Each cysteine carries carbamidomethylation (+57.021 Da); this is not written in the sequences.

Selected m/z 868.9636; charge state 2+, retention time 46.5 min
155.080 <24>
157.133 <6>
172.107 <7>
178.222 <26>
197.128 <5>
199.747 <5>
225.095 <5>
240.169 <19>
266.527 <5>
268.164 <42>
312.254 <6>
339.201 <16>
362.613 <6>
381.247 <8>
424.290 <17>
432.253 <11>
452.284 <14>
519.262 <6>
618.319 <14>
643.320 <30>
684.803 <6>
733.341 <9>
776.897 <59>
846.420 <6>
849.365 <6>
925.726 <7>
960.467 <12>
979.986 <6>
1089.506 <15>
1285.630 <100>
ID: LAPGIPVENLDADAVSR [0.99]
Modified residues: none | Elemental formula: C75H125N21O26 | Share of listed intensity explained: 76% | Species: Mycolicibacterium smegmatis | Precursor neutral mass: 1735.913 Da | Stretches of unproven order: L1-A2, P3-G4, P6-V7, A12-D13, A14-R17
Labelled peaks:
1285.630: y12
776.897: y15^2+
268.164: internal-PGI
643.320: y12^2+
155.080: internal-PG
424.290: a5
339.201: b4
1089.506: y10
618.319: y6
452.284: b5
960.467: y9
432.253: y4
733.341: y7
846.420: y8
157.133: a2
197.128: internal-PV

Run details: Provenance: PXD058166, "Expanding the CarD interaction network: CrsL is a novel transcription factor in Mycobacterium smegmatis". Organism of origin: Mycolicibacterium smegmatis. Recorded for this sample: material: cells; genotype: CarD-FLAG; treatment: anhydrotetracycline induction; dose: 1 ng/mL anhydrotetracycline; time: stationary phase (24 h); medium: Middlebrook 7H9 with 0.2% glycerol and 0.05% Tween 80; extract: anti-FLAG immunoprecipitation eluate. The protease used was trypsin. Fragment spectra were generated by HCD and measured on Orbitrap Fusion Lumos.